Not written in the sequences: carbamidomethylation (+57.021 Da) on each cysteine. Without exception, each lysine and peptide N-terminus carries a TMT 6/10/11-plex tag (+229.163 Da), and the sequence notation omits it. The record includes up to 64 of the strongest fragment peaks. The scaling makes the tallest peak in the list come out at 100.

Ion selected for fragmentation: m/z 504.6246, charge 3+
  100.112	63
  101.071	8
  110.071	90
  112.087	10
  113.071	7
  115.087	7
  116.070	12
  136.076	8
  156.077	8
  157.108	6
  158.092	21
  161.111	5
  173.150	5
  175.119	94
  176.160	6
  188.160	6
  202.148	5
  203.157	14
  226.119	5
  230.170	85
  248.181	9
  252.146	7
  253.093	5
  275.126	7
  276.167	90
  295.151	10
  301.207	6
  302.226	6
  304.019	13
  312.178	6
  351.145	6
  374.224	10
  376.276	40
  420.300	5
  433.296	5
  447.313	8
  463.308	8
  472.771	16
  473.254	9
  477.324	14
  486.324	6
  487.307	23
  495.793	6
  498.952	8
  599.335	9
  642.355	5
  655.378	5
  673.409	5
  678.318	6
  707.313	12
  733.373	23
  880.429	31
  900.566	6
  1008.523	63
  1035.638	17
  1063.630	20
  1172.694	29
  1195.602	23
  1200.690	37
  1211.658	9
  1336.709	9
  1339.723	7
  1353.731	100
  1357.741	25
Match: AGQKGYHHR, probability 0.99
PTMs: only the fixed ones | Chemical formula: C61[13C]8H108N20[15N]2O16 | Calculated monoisotopic mass: 1510.8523 Da | Cleavages seen: 5 of 8 | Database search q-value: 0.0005
Assigned peaks:
y(1)+ 175.119
imm H 110.071
tag ion 230.170
b(7)+ 1200.690
a(7)+ 1172.694
y(1)-NH3+ 158.092
b(6)+ 1063.630
a(6)+ 1035.638
imm R-NH3 112.087
y(2)-NH3+ 295.151
y(8)+ 1211.658
imm Q 101.071
imm Y 136.076
prec-NH3+++ 498.952
b(5)+ 900.566
y(2)+ 312.178
b(1)+ 301.207
y(1)-H2O+ 157.108

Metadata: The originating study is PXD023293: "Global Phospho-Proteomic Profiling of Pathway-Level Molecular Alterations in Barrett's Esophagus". Species of origin: Homo sapiens. Experimental condition: material: esophageal biopsy; multiplexed: Barrett's esophagus, paired adjacent normal and non-Barrett's control biopsies. The proteins were cleaved with trypsin. Spectra were acquired on Q Exactive HF-X. Note that fragments of known charge are reported as if singly charged.